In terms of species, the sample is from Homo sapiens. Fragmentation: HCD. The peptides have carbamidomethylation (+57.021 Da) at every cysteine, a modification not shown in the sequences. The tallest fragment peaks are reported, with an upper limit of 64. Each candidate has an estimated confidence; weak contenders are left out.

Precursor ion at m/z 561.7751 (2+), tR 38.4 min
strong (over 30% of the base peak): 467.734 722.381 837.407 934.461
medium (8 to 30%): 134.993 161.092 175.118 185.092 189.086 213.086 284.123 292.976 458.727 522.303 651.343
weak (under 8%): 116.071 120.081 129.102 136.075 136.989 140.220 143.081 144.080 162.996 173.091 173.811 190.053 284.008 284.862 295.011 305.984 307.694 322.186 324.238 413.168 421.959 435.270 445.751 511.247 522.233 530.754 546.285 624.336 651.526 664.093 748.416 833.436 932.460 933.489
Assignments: immonium F (120.08) | a2 (161.09) | y1 (175.12) | int. SP (185.09) | b2 (189.09) | int. PD (213.09) | int. PDA (284.12) | y2 (322.19) | int. PDAE (413.17) | y3 (435.27) | y8-18^2 (458.73) | y8^2 (467.73) | y9^2 (511.25) | y4 (522.30) | y5 (651.34) | y6 (722.38) | y7 (837.41) | y8 (934.46)
Proposed peptide: TSPDAESLFR (almost certain)
Elemental formula: C48H75N13O18; Calculated monoisotopic mass: 1121.5353 Da; Backbone bonds with an ion: 9 of 9; Protein match: Melanoma-associated antigen 4 (MAGEA4, P43358); Protein positions: 98-107; Protein's organism: Homo sapiens; Measured neutral mass: 1121.536 Da